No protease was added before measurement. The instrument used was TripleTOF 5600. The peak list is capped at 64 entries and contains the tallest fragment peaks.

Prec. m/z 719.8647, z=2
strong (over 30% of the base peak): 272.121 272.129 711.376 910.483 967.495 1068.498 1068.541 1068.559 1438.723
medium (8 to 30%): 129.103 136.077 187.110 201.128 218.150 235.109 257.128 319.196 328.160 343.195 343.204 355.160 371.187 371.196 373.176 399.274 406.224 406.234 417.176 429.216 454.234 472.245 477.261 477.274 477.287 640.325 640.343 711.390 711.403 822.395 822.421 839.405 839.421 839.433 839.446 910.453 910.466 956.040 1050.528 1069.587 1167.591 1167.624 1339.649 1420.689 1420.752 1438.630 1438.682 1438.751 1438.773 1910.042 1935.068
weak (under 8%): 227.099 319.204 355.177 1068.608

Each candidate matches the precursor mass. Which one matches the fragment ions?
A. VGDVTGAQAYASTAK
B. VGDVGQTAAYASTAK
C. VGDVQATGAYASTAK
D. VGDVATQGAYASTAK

VGDVTGAQAYASTAK, listed as A. Matched b and y ions stand at 15 for A, 11 for B, 11 for C and 11 for D.

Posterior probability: 99%
Peaks accounted for:
y10 967.495
y11 1068.541
b3 272.121
parent 1438.723
y7 711.376
y5 477.261
y6 640.325
y4 406.234
a4 343.195
y8 839.421
a2 129.103
y11-18 1050.528
y9 910.466
y14 1339.649
internal GAQA 328.160
y2 218.150
y3 319.196
b4 371.196
b5 472.245
internal AY 235.109
b5-18 454.234
imm Y 136.077
y8-17 822.395
y12 1167.591